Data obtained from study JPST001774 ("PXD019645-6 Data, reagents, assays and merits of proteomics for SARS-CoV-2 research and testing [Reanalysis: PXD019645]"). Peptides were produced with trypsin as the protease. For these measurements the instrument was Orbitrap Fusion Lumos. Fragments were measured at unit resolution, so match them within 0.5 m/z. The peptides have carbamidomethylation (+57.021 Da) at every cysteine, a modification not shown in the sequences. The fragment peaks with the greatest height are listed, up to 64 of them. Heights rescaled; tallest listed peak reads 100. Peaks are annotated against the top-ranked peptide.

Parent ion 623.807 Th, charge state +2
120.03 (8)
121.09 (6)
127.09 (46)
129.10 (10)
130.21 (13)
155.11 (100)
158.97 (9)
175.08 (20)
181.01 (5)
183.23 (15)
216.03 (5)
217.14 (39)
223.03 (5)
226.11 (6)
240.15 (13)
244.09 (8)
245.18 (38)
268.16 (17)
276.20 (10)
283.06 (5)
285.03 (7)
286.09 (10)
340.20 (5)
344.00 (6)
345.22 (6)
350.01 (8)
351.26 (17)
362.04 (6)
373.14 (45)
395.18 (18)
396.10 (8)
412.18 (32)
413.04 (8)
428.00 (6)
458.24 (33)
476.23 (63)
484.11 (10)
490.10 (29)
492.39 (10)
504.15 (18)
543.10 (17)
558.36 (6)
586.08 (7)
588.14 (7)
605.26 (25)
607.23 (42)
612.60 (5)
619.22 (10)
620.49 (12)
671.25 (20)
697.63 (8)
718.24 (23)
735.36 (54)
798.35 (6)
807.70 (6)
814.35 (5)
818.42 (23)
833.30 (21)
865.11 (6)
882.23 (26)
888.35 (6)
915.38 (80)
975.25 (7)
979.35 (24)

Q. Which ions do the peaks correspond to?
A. 175.08 [y1] | 476.23 [y4] | 607.23 [y5] | 735.36 [y6] | 882.23 [y7] | 979.35 [y8] | 155.11 [b2] | 268.16 [b3] | 362.04 [y3-17] | 458.24 [y4-18] | 718.24 [y6-17] | 127.09 [a2] | 240.15 [a3] | 120.03 [Imm-F]

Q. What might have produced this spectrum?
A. GPLPFQMPGM(+15.99)R
Est. probability: 98%
Other contenders: none

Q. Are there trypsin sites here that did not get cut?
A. None.

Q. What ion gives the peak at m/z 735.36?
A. Peak m/z 735.36 -> y6: the last 6 residues (QMPGMR), charge 1+.

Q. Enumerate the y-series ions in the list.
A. y1, y4, y5, y6, y7 and y8.

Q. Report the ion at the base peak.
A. m/z 155.11 is b2: the first 2 residues (GP), charge 1+.